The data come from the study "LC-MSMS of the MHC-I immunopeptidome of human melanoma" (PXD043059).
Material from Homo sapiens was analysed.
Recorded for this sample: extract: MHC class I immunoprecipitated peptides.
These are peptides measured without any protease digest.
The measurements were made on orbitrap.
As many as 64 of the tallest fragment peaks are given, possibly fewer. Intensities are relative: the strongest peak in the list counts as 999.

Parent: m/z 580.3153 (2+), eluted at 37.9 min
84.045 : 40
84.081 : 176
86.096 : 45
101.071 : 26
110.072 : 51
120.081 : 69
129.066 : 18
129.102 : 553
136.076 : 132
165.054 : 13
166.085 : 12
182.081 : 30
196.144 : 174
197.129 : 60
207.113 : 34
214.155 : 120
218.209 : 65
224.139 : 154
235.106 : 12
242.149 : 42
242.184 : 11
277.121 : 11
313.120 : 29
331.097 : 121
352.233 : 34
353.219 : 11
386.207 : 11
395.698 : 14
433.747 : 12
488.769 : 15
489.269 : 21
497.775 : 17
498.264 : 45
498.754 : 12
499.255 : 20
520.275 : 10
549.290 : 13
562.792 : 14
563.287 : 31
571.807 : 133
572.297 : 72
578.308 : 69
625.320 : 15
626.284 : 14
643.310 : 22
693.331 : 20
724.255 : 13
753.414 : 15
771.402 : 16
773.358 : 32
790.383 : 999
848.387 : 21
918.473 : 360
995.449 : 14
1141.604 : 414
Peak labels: 166.085 [y1], 578.308 [y4], 693.331 [y5], 790.383 [y6], 395.698 [y6²⁺], 918.473 [y7], 242.149 [b2], 433.747 [b7²⁺], 497.775 [b8²⁺], 277.121 [y2-NH3], 773.358 [y6-NH3], 224.139 [b2-H2O], 352.233 [b3-H2O], 353.219 [b3-NH3], 488.769 [b8-H2O²⁺], 489.269 [b8-NH3²⁺], 101.071 [a1], 214.155 [a2], 571.807 [parent-NH3²⁺], 242.184 [internal-LK], 84.045 [imm Q-NH3], 84.081 [imm K-NH3], 86.096 [imm L/I], 120.081 [imm F]
Potential peptides:
1. QLKPDRQQF (0.99)
Chemical formula: C51H82N16O15 | Mass error: +1.3 ppm | Bond coverage: 6 of 8 | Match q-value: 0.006 | From protein: Heterogeneous nuclear ribonucleoprotein U-like protein 1 (HNRNPUL1, Q9BUJ2) | Species: Homo sapiens | Order not shown by the fragments: Q1-L2, R6-Q7